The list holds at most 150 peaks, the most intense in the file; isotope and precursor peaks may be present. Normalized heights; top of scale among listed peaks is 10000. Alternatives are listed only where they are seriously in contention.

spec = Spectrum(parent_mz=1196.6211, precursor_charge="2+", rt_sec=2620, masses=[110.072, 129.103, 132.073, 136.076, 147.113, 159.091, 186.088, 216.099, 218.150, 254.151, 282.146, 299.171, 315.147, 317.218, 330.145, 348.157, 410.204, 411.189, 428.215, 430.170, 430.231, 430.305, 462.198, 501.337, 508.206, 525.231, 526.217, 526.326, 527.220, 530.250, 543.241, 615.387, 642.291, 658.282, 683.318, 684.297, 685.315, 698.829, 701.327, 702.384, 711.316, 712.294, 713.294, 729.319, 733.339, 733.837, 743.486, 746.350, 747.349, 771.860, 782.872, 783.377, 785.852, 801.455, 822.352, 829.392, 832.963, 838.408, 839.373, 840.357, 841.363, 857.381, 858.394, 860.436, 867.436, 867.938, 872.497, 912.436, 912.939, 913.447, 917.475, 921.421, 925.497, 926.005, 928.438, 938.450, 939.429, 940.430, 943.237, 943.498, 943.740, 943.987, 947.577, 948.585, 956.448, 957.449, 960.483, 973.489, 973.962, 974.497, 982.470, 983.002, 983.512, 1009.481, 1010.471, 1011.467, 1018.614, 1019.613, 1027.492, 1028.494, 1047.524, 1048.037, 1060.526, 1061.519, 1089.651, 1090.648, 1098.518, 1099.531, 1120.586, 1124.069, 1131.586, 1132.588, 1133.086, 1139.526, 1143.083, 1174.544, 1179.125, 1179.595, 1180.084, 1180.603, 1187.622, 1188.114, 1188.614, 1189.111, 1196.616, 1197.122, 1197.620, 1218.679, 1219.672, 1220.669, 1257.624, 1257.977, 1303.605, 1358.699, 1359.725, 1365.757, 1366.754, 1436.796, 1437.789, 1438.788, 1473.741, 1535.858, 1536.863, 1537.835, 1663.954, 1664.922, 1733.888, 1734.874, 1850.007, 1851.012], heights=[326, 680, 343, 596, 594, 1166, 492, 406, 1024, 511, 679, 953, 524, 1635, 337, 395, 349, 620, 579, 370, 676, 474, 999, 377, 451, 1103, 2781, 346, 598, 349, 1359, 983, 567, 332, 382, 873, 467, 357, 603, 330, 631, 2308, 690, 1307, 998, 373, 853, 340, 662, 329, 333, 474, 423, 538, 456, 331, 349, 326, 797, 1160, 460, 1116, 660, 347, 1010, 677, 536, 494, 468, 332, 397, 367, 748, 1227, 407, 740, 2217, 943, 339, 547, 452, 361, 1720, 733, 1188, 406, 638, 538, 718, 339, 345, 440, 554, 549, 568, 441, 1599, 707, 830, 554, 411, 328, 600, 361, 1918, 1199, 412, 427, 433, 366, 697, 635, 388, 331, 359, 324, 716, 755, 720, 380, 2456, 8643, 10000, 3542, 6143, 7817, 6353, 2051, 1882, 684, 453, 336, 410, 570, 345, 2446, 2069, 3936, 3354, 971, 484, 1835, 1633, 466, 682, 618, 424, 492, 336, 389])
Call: QGIEDWQVAFEAAGFKNAIVAK
Reliability: 99%
Chemical formula: C110H166N28O32
Calculated mass: 2391.2223 Da
Explained intensity: 76%
Cleavages seen: 19 of 21
From protein: Zinc-dependent metalloprotease (Celly_0681, F0RBB3)
Peaks accounted for: y(1)-H2O+ 129.10 | y(1)+ 147.11 | imm W 159.09 | b(2)+ 186.09 | y(2)+ 218.15 | b(3)-NH3+ 282.15 | b(3)+ 299.17 | internal WQ 315.15 | y(3)+ 317.22 | internal AFE-H2O 330.15 | internal AFE 348.16 | b(4)-H2O+ 410.20 | b(4)-NH3+ 411.19 | b(4)+ 428.22 | y(4)+ 430.31 | y(5)+ 501.34 | b(5)-H2O+ 525.23 | b(5)-NH3+ 526.22 | b(5)-NH3+ 13C 527.22 | b(5)+ 543.24 | y(6)+ 615.39 | a(6)+ 701.33 | b(6)-H2O+ 711.32 | b(6)-NH3+ 712.29 | b(6)-NH3+ 13C 713.29 | b(6)+ 729.32 | y(7)+ 743.49 | a(7)+ 829.39 | b(7)-H2O+ 839.37 | b(7)-NH3+ 840.36 | b(7)-NH3+ 13C 841.36 | b(7)+ 857.38 | y(17)++ 925.50 | y(17)++ 13C 926.01 | b(8)-H2O+ 938.45 | b(8)-NH3+ 939.43 | b(8)-NH3+ 13C 940.43 | y(9)+ 947.58 | y(9)+ 13C 948.59 | b(8)+ 956.45 | b(8)+ 13C 957.45 | y(18)++ 983.00 | y(18)++ 13C 983.51 | b(9)-H2O+ 1009.48 | b(9)-NH3+ 1010.47 | b(9)-NH3+ 13C 1011.47 | y(10)+ 1018.61 | y(10)+ 13C 1019.61 | b(9)+ 1027.49 | b(9)+ 13C 1028.49 | y(19)++ 1047.52 | y(11)+ 1089.65 | y(11)+ 13C 1090.65 | y(21)-NH3++ 1124.07 | b(10)+ 1174.54 | p-H2O++ 1187.62 | p-NH3++ 1188.11 | p-NH3++ 13C 1188.61 | p-NH3++ 13C2 1189.11 | p++ 1196.62 | p++ 13C 1197.12 | p++ 13C2 1197.62 | y(12)+ 1218.68 | y(12)+ 13C 1219.67 | y(12)+ 13C2 1220.67 | b(11)+ 1303.61 | y(13)+ 1365.76 | y(13)+ 13C 1366.75 | y(14)+ 1436.80 | y(14)+ 13C 1437.79 | y(14)+ 13C2 1438.79 | y(15)+ 1535.86 | y(15)+ 13C 1536.86 | y(17)+ 1850.01 | y(17)+ 13C 1851.01

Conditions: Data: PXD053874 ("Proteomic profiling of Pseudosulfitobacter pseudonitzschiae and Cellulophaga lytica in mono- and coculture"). Species in the dataset: Cellulophaga lytica and Pseudosulfitobacter pseudonitzschiae. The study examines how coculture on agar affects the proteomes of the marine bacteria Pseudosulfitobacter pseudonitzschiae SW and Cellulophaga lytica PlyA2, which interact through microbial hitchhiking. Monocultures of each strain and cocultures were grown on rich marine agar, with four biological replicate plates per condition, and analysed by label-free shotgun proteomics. Recorded for this sample: material: cells from agar colonies; medium: RMAR agar (1.2% agar). The digestion used trypsin. Recorded with HCD fragmentation (instrument: Orbitrap Exploris 480).